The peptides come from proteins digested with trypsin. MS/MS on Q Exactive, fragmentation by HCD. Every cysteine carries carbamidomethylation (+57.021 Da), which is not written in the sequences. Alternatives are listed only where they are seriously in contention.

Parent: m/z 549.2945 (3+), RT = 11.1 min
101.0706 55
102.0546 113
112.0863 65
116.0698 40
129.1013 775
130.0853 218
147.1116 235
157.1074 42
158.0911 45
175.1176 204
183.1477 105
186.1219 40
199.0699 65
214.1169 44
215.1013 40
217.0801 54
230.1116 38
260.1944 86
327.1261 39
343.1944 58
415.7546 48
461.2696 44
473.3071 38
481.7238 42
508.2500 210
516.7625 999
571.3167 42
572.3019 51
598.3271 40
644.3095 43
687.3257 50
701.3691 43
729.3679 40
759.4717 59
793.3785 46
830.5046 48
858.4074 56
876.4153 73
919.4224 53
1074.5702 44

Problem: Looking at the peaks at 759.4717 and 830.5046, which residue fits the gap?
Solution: It works out to 71.0329, which fits alanine (A) (residue mass 71.0371).

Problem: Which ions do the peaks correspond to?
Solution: y1 147.1116 | y2 260.1944 | y4 473.3071 | y7 759.4717 | y8 830.5046 | y8++ 415.7546 | y10 1074.5702 | b3 343.1944 | b5 572.3019 | b6 687.3257 | b12++ 644.3095 | y1-H2O 129.1013 | y1-NH3 130.0853 | internal AGT 230.1116 | immonium Q 101.0706 | immonium E 102.0546

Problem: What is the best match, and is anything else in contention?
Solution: KVDTQN[Deamidated]EAGTKNVIK [0.98]

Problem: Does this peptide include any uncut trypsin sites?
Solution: Missed after K1 and K11; count 2.